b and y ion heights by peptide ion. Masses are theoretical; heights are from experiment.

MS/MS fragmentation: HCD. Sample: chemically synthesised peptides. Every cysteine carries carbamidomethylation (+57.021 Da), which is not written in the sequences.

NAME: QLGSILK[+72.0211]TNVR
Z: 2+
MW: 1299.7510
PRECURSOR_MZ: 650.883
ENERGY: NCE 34
| MZ | intensity (%) | Annotation |
| --- | --- | --- |
| 175.119 | 18 | y1 |
| 242.150 | 12 | b2 |
| 274.187 | 2 | y2 |
| 299.171 | 3 | b3 |
| 386.203 | 3 | b4 |
| 388.230 | 6 | y3 |
| 401.743 | 3 | y6(2+) |
| 489.278 | 32 | y4 |
| 689.394 | 54 | y5 |
| 802.478 | 73 | y6 |
| 915.562 | 26 | y7 |
| 1002.594 | 16 | y8 |
| 1059.616 | 100 | y9 |
| 1172.700 | 8 | y10 |

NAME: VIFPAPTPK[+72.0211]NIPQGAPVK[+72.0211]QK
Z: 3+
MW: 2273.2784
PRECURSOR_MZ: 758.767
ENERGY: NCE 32
| MZ | intensity (%) | Annotation |
| --- | --- | --- |
| 138.089 | 2 | y2(2+) |
| 147.113 | 20 | y1 |
| 213.160 | 60 | b2 |
| 275.171 | 6 | y2 |
| 336.208 | 8 | y5(2+) |
| 360.228 | 12 | b3 |
| 457.281 | 3 | b4 |
| 464.267 | 6 | y8(2+) |
| 475.287 | 16 | y3 |
| 512.793 | 44 | y9(2+) |
| 528.318 | 4 | b5 |
| 574.356 | 4 | y4 |
| 625.371 | 2 | b6 |
| 626.356 | 1 | y11(2+) |
| 671.409 | 51 | y5 |
| 726.414 | 10 | y12(2+) |
| 726.419 | 10 | b7 |
| 742.446 | 4 | y6 |
| 774.941 | 6 | y13(2+) |
| 799.467 | 38 | y7 |
| 802.446 | 1 | b15(2+) |
| 823.471 | 1 | b8 |
| 873.991 | 10 | y15(2+) |
| 900.506 | 1 | b17(2+) |
| 909.510 | 2 | y16(2+) |
| 927.526 | 5 | y8 |
| 958.036 | 2 | y17(2+) |
| 1023.587 | 2 | b9 |
| 1024.579 | 100 | y9 |
| 1137.630 | 10 | b10 |
| 1250.714 | 3 | b11 |
| 1251.706 | 6 | y11 |
| 1548.874 | 1 | y13 |

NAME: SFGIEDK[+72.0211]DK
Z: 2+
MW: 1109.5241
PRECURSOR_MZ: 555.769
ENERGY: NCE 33
| MZ | intensity (%) | Annotation |
| --- | --- | --- |
| 147.113 | 6 | y1 |
| 235.108 | 23 | b2 |
| 262.140 | 7 | y2 |
| 292.129 | 24 | b3 |
| 405.213 | 1 | b4 |
| 410.208 | 1 | y6(2+) |
| 462.256 | 18 | y3 |
| 512.253 | 1 | y8(2+) |
| 577.283 | 18 | y4 |
| 649.283 | 1 | b6 |
| 706.325 | 44 | y5 |
| 819.409 | 12 | y6 |
| 876.431 | 100 | y7 |
| 1023.499 | 2 | y8 |

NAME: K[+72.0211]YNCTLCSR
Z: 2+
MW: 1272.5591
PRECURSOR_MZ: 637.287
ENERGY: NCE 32
| MZ | intensity (%) | Annotation |
| --- | --- | --- |
| 175.119 | 42 | y1 |
| 262.151 | 36 | y2 |
| 319.634 | 1 | b4(2+) |
| 364.187 | 62 | b2 |
| 455.697 | 3 | y7(2+) |
| 478.230 | 57 | b3 |
| 550.231 | 2 | b8(2+) |
| 910.387 | 100 | y7 |

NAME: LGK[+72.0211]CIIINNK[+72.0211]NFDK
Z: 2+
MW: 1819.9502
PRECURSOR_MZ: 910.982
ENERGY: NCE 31
| MZ | intensity (%) | Annotation |
| --- | --- | --- |
| 147.113 | 30 | y1 |
| 171.113 | 5 | b2 |
| 262.140 | 32 | y2 |
| 371.229 | 100 | b3 |
| 409.208 | 25 | y3 |
| 523.251 | 44 | y4 |
| 531.260 | 17 | b4 |
| 644.344 | 13 | b5 |
| 723.367 | 17 | y5 |
| 825.930 | 2 | y12(2+) |
| 837.410 | 22 | y6 |
| 854.440 | 10 | y13(2+) |
| 951.453 | 68 | y7 |
| 1064.537 | 90 | y8 |
| 1177.621 | 72 | y9 |
| 1290.705 | 30 | y10 |

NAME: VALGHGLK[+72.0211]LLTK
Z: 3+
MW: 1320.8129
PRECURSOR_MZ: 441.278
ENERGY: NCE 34
| MZ | intensity (%) | Annotation |
| --- | --- | --- |
| 147.113 | 63 | y1 |
| 171.113 | 39 | b2 |
| 248.160 | 77 | y2 |
| 361.245 | 32 | y3 |
| 474.329 | 24 | y4 |
| 478.277 | 7 | b5 |
| 491.308 | 78 | y8(2+) |
| 519.819 | 40 | y9(2+) |
| 576.361 | 21 | y10(2+) |
| 611.880 | 26 | y11(2+) |
| 674.445 | 21 | y5 |
| 787.529 | 23 | y6 |
| 844.550 | 100 | y7 |
| 981.609 | 5 | y8 |
| 1038.631 | 25 | y9 |

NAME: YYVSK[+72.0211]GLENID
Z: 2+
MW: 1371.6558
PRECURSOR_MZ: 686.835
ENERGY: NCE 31
| MZ | intensity (%) | Annotation |
| --- | --- | --- |
| 134.045 | 16 | y1 |
| 247.129 | 29 | y2 |
| 327.134 | 100 | b2 |
| 357.179 | 11 | b5(2+) |
| 361.172 | 4 | y3 |
| 385.690 | 3 | b6(2+) |
| 426.202 | 18 | b3 |
| 442.232 | 3 | b7(2+) |
| 474.238 | 8 | y8(2+) |
| 513.234 | 13 | b4 |
| 563.774 | 6 | b9(2+) |
| 660.320 | 3 | y6 |
| 713.350 | 8 | b5 |
| 770.372 | 29 | b6 |
| 860.436 | 9 | y7 |
| 883.456 | 12 | b7 |
| 947.468 | 2 | y8 |
| 1012.499 | 19 | b8 |
| 1126.542 | 7 | b9 |
| 1239.626 | 4 | b10 |

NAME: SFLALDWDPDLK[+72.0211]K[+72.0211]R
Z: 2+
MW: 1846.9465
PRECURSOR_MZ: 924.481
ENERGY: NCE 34
| MZ | intensity (%) | Annotation |
| --- | --- | --- |
| 175.119 | 32 | y1 |
| 235.108 | 37 | b2 |
| 348.192 | 34 | b3 |
| 375.235 | 3 | y2 |
| 419.229 | 14 | b4 |
| 575.351 | 3 | y3 |
| 688.435 | 20 | y4 |
| 900.515 | 100 | y6 |
| 1015.542 | 20 | y7 |
| 1201.621 | 22 | y8 |
| 1316.648 | 21 | y9 |
| 1429.732 | 15 | y10 |
| 1500.769 | 11 | y11 |

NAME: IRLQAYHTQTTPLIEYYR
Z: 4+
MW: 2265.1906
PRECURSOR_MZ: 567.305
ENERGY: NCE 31
| MZ | intensity (%) | Annotation |
| --- | --- | --- |
| 175.119 | 44 | y1 |
| 256.171 | 9 | b4(2+) |
| 270.192 | 3 | b2 |
| 291.690 | 1 | b5(2+) |
| 338.182 | 19 | y2 |
| 372.190 | 6 | y5(2+) |
| 383.277 | 1 | b3 |
| 441.751 | 2 | b7(2+) |
| 477.258 | 6 | y7(2+) |
| 492.275 | 11 | b8(2+) |
| 501.246 | 51 | y3 |
| 527.782 | 7 | y8(2+) |
| 546.310 | 4 | b14(3+) |
| 556.304 | 15 | b9(2+) |
| 578.306 | 2 | y9(2+) |
| 606.828 | 24 | b10(2+) |
| 630.288 | 100 | y4 |
| 642.335 | 7 | y10(2+) |
| 657.352 | 30 | b11(2+) |
| 705.878 | 1 | b12(2+) |
| 743.372 | 44 | y5 |
| 761.388 | 3 | y12(2+) |
| 762.420 | 35 | b13(2+) |
| 818.962 | 9 | b14(2+) |
| 856.456 | 15 | y6 |
| 882.494 | 8 | b7 |
| 883.483 | 3 | b15(2+) |
| 953.509 | 5 | y7 |
| 983.542 | 3 | b8 |
| 1111.601 | 2 | b9 |
| 1313.696 | 3 | b11 |

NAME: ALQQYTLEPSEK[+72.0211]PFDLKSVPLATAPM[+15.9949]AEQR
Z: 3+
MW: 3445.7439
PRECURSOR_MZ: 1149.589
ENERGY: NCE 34
| MZ | intensity (%) | Annotation |
| --- | --- | --- |
| 175.119 | 18 | y1 |
| 185.128 | 9 | b2 |
| 303.178 | 19 | y2 |
| 313.187 | 10 | b3 |
| 374.176 | 6 | y6(2+) |
| 441.246 | 7 | b4 |
| 600.806 | 11 | y11(2+) |
| 604.309 | 11 | b5 |
| 705.357 | 5 | b6 |
| 747.345 | 28 | y6 |
| 818.383 | 10 | y7 |
| 919.430 | 18 | y8 |
| 947.483 | 8 | b8 |
| 990.467 | 16 | y9 |
| 1103.551 | 6 | y10 |
| 1200.604 | 100 | y11 |
| 1264.668 | 8 | b22(2+) |
| 1386.705 | 6 | y13 |

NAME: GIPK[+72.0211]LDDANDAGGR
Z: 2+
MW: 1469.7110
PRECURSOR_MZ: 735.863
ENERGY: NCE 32
| MZ | intensity (%) | Annotation |
| --- | --- | --- |
| 171.113 | 5 | b2 |
| 175.119 | 7 | y1 |
| 232.140 | 1 | y2 |
| 268.166 | 2 | b3 |
| 289.162 | 4 | y3 |
| 360.199 | 12 | y4 |
| 468.282 | 2 | b4 |
| 475.226 | 2 | y5 |
| 502.226 | 2 | y10(2+) |
| 581.366 | 1 | b5 |
| 589.269 | 8 | y6 |
| 602.284 | 3 | y11(2+) |
| 620.296 | 1 | b12(2+) |
| 650.810 | 100 | y12(2+) |
| 660.306 | 8 | y7 |
| 775.333 | 12 | y8 |
| 882.457 | 1 | b8 |
| 890.360 | 18 | y9 |
| 1003.444 | 41 | y10 |
| 1203.560 | 6 | y11 |
| 1300.613 | 7 | y12 |

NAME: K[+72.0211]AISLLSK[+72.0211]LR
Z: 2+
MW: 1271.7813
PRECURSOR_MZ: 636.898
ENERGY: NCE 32
| MZ | intensity (%) | Annotation |
| --- | --- | --- |
| 175.119 | 20 | y1 |
| 272.160 | 76 | b2 |
| 288.203 | 9 | y2 |
| 385.245 | 57 | b3 |
| 401.263 | 1 | y6(2+) |
| 472.277 | 10 | b4 |
| 488.319 | 7 | y3 |
| 493.300 | 1 | b8(2+) |
| 575.351 | 25 | y4 |
| 585.361 | 3 | b5 |
| 688.435 | 42 | y5 |
| 698.445 | 2 | b6 |
| 785.477 | 1 | b7 |
| 801.519 | 24 | y6 |
| 888.551 | 100 | y7 |
| 1001.635 | 81 | y8 |
| 1072.672 | 20 | y9 |